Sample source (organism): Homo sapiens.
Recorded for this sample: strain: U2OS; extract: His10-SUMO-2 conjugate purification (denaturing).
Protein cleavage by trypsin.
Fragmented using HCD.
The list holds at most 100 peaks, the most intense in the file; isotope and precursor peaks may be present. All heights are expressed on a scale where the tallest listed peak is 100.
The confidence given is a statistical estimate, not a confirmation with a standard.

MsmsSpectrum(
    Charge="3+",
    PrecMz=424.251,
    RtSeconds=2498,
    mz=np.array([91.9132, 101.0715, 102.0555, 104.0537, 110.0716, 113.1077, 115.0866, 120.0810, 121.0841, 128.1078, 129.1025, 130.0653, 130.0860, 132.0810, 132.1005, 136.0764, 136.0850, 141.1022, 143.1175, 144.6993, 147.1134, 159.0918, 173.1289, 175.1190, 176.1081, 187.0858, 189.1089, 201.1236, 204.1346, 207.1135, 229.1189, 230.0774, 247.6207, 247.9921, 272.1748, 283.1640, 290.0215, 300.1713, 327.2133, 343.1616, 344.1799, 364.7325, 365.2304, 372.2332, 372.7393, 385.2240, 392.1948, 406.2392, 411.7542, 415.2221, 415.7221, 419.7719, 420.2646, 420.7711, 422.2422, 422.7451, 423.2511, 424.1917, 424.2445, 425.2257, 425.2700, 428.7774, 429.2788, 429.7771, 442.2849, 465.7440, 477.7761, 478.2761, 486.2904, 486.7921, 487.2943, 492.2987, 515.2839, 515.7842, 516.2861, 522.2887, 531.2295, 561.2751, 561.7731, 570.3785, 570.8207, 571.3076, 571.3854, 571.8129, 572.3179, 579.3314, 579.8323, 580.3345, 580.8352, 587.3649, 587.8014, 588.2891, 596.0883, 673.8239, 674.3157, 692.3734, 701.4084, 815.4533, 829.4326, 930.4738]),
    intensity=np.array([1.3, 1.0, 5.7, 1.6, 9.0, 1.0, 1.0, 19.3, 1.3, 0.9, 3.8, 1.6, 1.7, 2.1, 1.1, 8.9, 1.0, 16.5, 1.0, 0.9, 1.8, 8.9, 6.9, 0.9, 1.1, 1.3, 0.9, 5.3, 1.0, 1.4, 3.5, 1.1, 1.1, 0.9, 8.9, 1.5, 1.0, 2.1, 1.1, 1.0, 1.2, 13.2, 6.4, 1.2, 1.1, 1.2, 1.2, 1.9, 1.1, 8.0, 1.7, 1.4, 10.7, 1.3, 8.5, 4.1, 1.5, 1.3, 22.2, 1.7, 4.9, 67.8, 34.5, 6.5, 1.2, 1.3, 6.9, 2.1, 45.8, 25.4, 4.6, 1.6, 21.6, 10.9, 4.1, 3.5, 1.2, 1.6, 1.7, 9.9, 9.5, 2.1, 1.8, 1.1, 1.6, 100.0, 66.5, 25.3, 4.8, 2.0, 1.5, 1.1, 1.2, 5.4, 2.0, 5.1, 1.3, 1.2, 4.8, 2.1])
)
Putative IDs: {"IWDLRQVRGK": "very high"}
PTMs: none | Elemental formula: C57H95N19O14 | Organism: Homo sapiens | Observed mass: 1269.731 Da
Marked peaks: 147.1134 y(1); 204.1346 y(2); 587.3649 y(5); 372.2332 y(6)²⁺; 428.7774 y(7)²⁺; 486.2904 y(8)²⁺; 579.3314 y(9)²⁺; 300.1713 b(2); 129.1025 y(1)-H2O; 130.0860 y(1)-NH3; 420.2646 y(7)-NH3²⁺; 477.7761 y(8)-NH3²⁺; 570.8207 y(9)-NH3²⁺; 272.1748 a(2); 201.1236 internal DL-CO; 229.1189 internal DL; 101.0715 Imm-Q; 159.0918 Imm-W; 429.2788 y(7)²⁺ iso1; 429.7771 y(7)²⁺ iso2; 478.2761 y(8)-NH3²⁺ iso1; 486.7921 y(8)²⁺ iso1; 487.2943 y(8)²⁺ iso2; 579.8323 y(9)²⁺ iso1; 580.3345 y(9)²⁺ iso2; 580.8352 y(9)²⁺ iso3